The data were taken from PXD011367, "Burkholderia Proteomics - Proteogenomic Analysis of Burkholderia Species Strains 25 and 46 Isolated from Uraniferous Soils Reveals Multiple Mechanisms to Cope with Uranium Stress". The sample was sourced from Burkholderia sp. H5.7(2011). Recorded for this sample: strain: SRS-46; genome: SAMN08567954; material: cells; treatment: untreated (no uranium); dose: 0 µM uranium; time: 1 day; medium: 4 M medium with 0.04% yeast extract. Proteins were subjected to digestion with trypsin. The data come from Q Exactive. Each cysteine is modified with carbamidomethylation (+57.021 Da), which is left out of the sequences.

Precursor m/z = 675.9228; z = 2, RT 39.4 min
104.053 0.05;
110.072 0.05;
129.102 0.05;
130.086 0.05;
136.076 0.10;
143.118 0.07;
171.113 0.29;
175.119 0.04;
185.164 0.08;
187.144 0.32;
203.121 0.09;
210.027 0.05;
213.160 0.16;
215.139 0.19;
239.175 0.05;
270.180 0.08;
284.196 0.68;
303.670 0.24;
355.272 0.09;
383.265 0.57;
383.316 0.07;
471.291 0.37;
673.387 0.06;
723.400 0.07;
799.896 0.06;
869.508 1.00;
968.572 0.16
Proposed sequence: AVIVVPVTTPQVK
Match probability: 99%
Theoretical neutral mass: 1349.8282 Da
Intensity explained: 71%
Cleavages seen: 6 of 12
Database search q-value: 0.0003
Measured neutral mass: 1349.831 Da
What each peak is: 129.102 [y1-18], 130.086 [y1-17], 143.118 [a2], 171.113 [b2], 185.164 [VI-28 internal], 213.160 [VI internal], 284.196 [b3], 355.272 [a4], 383.265 [b4], 471.291 [y4], 673.387 [y6], 869.508 [y8], 968.572 [y9]